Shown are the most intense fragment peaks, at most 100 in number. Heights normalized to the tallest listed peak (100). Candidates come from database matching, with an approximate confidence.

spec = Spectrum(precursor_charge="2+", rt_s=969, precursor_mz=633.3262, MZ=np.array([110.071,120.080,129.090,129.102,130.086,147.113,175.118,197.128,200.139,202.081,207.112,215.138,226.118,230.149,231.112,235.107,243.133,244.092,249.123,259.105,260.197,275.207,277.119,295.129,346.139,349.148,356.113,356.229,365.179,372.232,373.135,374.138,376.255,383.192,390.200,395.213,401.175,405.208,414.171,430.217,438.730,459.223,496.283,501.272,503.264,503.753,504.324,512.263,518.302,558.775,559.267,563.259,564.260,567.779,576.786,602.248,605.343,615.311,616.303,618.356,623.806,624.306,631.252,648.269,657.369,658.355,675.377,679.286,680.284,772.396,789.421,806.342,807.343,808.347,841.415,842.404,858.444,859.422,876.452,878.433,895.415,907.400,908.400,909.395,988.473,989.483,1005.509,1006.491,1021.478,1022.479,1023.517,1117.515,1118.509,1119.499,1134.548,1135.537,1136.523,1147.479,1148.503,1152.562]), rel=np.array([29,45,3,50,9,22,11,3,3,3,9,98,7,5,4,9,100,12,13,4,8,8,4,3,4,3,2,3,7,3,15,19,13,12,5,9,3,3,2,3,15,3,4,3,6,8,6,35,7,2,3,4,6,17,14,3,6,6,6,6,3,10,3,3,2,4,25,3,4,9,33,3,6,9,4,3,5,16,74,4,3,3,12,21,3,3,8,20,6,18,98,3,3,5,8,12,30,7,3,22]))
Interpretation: IEFSNGNQTKK
Conf.: 0.99
Mods: none | Calculated monoisotopic mass: 1264.6412 Da | Precursor error: -2.6 ppm | Bond coverage: 9 of 10 | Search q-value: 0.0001
Assignments: 120.08 is F immonium, 129.10 is y1-18, 130.09 is y1-17, 147.11 is y1, 202.08 is internal-SN, 207.11 is internal-FS-28, 215.14 is a2, 230.15 is internal-TK, 235.11 is internal-FS, 243.13 is b2, 249.12 is internal-EF-28, 259.11 is internal-SNG, 275.21 is y2, 277.12 is internal-EF, 349.15 is internal-FSN, 376.26 is y3, 390.20 is b3, 395.21 is y7^2+, 401.18 is internal-GNQT, 414.17 is internal-NGNQ, 430.22 is y8-17^2+, 438.73 is y8^2+, 459.22 is b4-18, 503.75 is y9-17^2+, 512.26 is y9^2+, 567.78 is y10-18^2+, 576.79 is y10^2+, 618.36 is y5, 657.37 is y6-18, 658.36 is y6-17, 675.38 is y6, 772.40 is y7-17, 789.42 is y7, 858.44 is y8-18, 859.42 is y8-17, 876.45 is y8, 1005.51 is y9-18, 1006.49 is y9-17, 1023.52 is y9, 1134.55 is y10-18, 1135.54 is y10-17, 1152.56 is y10

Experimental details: Protease for the digest: trypsin. Instrument: Orbitrap Exploris 480, HCD.